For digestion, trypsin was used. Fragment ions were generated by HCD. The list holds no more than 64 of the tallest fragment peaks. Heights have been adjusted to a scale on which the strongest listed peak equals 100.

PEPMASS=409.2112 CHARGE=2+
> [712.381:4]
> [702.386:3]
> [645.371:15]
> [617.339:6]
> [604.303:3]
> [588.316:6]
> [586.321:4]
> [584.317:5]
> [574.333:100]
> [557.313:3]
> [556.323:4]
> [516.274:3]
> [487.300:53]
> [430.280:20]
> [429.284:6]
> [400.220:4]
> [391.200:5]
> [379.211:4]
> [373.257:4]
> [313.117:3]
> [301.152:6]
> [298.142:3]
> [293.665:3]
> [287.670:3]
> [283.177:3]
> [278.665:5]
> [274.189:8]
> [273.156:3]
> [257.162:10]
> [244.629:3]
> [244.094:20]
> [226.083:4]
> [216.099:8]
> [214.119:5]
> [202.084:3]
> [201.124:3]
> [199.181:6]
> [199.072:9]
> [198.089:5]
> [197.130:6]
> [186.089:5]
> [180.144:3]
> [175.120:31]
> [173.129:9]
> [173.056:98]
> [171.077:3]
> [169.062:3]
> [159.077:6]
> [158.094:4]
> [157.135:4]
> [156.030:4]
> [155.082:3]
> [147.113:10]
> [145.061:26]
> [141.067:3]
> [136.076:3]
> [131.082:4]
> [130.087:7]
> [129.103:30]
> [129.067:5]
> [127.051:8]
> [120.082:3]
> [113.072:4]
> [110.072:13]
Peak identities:
175.120 → y(1) +R
274.189 → y(2) +V
373.257 → y(3) +V
430.280 → y(4) +G
487.300 → y(5) +G
574.333 → y(6) +S
287.670 → y(6)^2
645.371 → y(7) +A
702.386 → y(8) +G
173.056 → b(2) +DG
244.094 → b(3) +A
158.094 → y(1)-17
257.162 → y(2)-17
556.323 → y(6)-18
278.665 → y(6)-18^2
226.083 → b(3)-18
313.117 → b(4)-18
145.061 → a(2)
216.099 → a(3)
129.067 → int GA
131.082 → int AS-28
141.067 → int AS-18
159.077 → int AS
202.084 → int SGG
214.119 → int GGV
301.152 → int SGGV
Possible peptides: {"DGASGGVVR": "99%"}
Modifications: none | Formula: C32H56N12O13 | Theoretical neutral mass: 816.4090 Da | Share of listed intensity explained: 69% | Neutral mass: 816.408 Da | Residues the ladder does not order: none